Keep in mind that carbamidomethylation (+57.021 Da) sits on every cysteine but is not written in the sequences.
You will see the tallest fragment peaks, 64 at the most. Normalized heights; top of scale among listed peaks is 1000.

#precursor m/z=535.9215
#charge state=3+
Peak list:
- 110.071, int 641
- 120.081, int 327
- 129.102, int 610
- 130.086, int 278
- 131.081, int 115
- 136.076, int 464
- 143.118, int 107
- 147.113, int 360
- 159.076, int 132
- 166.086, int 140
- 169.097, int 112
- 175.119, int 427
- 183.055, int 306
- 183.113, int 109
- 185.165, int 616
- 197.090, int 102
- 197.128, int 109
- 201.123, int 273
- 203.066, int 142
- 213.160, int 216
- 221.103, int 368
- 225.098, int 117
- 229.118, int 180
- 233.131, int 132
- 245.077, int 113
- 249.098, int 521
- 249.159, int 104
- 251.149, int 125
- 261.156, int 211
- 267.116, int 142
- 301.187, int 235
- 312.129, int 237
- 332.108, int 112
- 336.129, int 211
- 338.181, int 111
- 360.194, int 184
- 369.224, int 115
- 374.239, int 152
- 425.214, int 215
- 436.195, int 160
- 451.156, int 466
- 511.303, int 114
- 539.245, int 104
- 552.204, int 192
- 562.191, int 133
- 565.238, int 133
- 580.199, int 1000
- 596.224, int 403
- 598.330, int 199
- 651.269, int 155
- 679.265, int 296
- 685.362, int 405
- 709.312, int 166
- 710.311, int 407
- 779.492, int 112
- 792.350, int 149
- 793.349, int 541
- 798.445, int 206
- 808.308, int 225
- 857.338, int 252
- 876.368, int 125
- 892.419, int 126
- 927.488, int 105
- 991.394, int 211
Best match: [-17.0265]-QHSDEVELSSHLNK (99%)
Mods: cyclisation to pyroglutamate on the N-terminus
Matched intensity: 50%
Bonds covered: 12 of 13
Residues whose order the peaks leave open: Q1-H2
Fragment ions:
147.113,y1
261.156,y2
131.081,y2++
374.239,y3
511.303,y4
598.330,y5
685.362,y6
798.445,y7
927.488,y8
249.098,b2
336.129,b3
451.156,b4
580.199,b5
679.265,b6
808.308,b7
129.102,y1-H2O
130.086,y1-NH3
562.191,b5-H2O
991.394,b9-NH3
221.103,a2
552.204,a5
651.269,a6
312.129,int. SSH
332.108,int. SDE
338.181,int. SHL
425.214,int. LSSH
110.071,imm(H)

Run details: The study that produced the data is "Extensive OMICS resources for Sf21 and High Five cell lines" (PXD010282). Species listed for the study: Spodoptera frugiperda and Trichoplusia ni. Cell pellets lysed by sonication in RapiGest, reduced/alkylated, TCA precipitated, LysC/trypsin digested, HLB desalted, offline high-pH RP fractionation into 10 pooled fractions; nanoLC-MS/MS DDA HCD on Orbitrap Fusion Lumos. Experimental condition: strain: Sf21; material: cells; extract: tryptic peptides, high pH reversed-phase prefractionated; method: MaxQuant Andromeda peak list, HCD FTMS. The digest was prepared with trypsin. Fragment peaks have been charge-reduced to 1+ wherever their charge could be determined.